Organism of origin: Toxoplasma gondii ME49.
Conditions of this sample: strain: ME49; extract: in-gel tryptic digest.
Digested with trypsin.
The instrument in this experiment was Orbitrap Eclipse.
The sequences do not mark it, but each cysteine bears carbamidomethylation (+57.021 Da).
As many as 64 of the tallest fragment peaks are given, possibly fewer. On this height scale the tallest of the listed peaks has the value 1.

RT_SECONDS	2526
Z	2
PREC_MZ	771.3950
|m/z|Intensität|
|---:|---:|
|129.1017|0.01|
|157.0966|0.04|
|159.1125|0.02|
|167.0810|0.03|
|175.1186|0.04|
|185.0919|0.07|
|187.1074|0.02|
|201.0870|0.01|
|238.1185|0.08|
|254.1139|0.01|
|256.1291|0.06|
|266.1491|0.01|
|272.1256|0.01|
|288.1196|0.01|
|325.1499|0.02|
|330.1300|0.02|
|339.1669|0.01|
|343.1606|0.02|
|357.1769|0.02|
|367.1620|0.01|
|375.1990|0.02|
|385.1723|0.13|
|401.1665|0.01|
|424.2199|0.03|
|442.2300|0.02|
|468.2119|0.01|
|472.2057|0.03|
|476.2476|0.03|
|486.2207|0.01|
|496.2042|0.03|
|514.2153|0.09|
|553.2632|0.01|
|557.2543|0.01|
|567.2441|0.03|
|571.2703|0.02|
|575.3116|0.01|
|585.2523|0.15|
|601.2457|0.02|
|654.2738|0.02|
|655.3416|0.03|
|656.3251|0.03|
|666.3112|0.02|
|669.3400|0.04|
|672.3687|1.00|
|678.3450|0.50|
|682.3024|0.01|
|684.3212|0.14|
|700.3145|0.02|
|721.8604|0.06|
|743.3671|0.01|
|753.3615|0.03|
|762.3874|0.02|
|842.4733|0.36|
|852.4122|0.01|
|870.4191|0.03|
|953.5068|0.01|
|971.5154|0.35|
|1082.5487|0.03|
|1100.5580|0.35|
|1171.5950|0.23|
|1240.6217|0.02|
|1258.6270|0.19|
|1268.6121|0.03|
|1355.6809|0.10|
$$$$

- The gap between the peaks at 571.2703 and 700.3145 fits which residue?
  Measured gap 129.0442 versus residue mass 129.0426: a match to glutamate (E).

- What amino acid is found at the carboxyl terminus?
  It is arginine (R).

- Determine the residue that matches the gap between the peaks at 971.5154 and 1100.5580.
  Observed 129.0426, residue mass 129.0426, matched to glutamate (E).

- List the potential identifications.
  VSPSAEEAVPVTAER
Posterior probability: 0.99

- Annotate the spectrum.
  157.0966 int SP-28
159.1125 a2
167.0810 int SP-18
175.1186 y1
185.0919 int SP
187.1074 b2
201.0870 int AE
238.1185 int PSA-18
254.1139 int SPS-18
256.1291 int PSA
266.1491 b3-18
272.1256 int SPS
288.1196 int SAE
330.1300 int AEE
343.1606 int SPSA
375.1990 y3
385.1723 int PSAE
401.1665 int AEEA
424.2199 b5-18
442.2300 b5
476.2476 y4
514.2153 int PSAEE
553.2632 b6-18
571.2703 b6
575.3116 y5
585.2523 int PSAEEA
655.3416 y6-17
669.3400 y13-18^2
672.3687 y6
678.3450 y13^2
682.3024 b7-18
700.3145 b7
721.8604 y14^2
762.3874 parent-18^2
842.4733 y8
852.4122 b9-18
870.4191 b9
953.5068 y9-18
971.5154 y9
1082.5487 y10-18
1100.5580 y10
1171.5950 y11
1240.6217 y12-18
1258.6270 y12
1355.6809 y13

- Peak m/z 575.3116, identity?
  m/z 575.3116, ion y5, the last 5 residues (VTAER), charge 1+.